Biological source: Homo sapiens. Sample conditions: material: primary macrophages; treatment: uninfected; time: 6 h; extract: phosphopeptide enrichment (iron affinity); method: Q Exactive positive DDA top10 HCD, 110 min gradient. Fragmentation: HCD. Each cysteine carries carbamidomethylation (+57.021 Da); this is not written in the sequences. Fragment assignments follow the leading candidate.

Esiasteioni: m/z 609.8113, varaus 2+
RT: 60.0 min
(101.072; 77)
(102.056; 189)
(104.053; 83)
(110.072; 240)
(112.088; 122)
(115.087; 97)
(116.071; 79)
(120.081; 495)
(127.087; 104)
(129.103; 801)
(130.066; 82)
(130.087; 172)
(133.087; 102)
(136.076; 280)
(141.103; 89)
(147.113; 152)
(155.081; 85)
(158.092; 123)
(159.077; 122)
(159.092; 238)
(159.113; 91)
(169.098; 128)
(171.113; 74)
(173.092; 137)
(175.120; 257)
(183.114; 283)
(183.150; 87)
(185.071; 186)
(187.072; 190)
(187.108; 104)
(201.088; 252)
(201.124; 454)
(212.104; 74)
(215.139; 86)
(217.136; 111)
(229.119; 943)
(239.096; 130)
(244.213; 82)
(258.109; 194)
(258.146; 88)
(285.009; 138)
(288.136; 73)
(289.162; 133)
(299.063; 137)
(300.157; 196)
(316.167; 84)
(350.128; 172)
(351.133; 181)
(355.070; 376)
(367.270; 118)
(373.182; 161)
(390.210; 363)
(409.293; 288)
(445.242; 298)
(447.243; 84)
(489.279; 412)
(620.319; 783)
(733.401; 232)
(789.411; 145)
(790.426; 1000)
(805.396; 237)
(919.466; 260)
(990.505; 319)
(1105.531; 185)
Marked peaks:
175.120  y1 +R
289.162  y3 +GG
390.210  y4 +T
489.279  y5 +V
620.319  y6 +M
733.401  y7 +L
790.426  y8 +G
919.466  y9 +E
990.505  y10 +A
1105.531  y11 +D
229.119  b2 +LD
300.157  b3 +A
158.092  y1-17
373.182  y4-17
201.124  a2
159.077  internal TG
171.113  internal GL
173.092  internal AE-28
187.072  internal DA
201.088  internal AE
258.109  internal AEG
258.146  internal VTG
102.056  E immonium
104.053  M immonium
112.088  R-17 immonium
Peptide call: LDAEGLMVTGGR
Probability: 99%
Modified residues: none; Elemental formula: C50H87N15O18S; Mass error: +0.5 ppm; Explained intensity: 52%; Backbone bonds with an ion: 10 of 11; Precursor neutral mass: 1217.608 Da